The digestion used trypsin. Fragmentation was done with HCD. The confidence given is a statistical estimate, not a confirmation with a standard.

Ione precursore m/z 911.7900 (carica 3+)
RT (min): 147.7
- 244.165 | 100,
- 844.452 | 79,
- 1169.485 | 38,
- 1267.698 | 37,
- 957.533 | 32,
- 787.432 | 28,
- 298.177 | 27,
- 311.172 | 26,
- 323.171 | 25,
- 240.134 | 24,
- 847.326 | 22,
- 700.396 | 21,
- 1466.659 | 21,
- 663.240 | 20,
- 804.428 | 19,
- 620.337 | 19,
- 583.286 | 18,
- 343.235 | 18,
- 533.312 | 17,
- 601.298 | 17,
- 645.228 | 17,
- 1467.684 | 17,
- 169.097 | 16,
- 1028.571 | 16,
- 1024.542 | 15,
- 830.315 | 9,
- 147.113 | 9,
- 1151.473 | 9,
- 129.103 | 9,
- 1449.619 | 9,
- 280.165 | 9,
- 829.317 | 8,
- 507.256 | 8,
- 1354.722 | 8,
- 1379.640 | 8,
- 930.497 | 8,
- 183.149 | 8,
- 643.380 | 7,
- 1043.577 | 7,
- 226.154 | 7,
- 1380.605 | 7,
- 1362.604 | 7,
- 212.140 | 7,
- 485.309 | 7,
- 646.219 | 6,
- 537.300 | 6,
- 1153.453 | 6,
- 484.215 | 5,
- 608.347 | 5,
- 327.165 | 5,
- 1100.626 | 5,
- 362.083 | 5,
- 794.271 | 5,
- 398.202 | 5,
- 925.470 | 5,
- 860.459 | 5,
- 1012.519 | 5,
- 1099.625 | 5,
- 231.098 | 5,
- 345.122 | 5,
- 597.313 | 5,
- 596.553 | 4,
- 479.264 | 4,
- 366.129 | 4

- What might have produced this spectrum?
  1. TENGTC[+57.0215]PSPPQPLSPAAALGSGSAAAVPK	99%

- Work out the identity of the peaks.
  y_1 147.113
y_2 244.165
y_3 343.235
y_5 485.309
y_7 643.380
y_8 700.396
y_9 787.432
y_10 844.452
y_11 957.533
y_12 1028.571
y_13 1099.625
y_15 1267.698
y_16 1354.722
b_2 231.098
b_6 663.240
b_8 847.326
b_11 1169.485
b_13 1379.640
b_14 1466.659
y_1-18 129.103
y_2-18 226.154
b_6-18 645.228
b_6-17 646.219
b_8-18 829.317
b_11-18 1151.473
b_13-17 1362.604
b_14-17 1449.619
internal PA 169.097
internal PAA 240.134
internal PLS-18 280.165
internal PLS 298.177
internal PAAA 311.172
internal PPQ 323.171
internal SPAA 327.165
internal C[+57.0215]PS 345.122
internal PSPPQ 507.256
internal PPQPL 533.312
internal PLSPAA 537.300
internal PPQPLS 620.337
y_13 iso1 1100.626

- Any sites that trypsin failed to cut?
  None.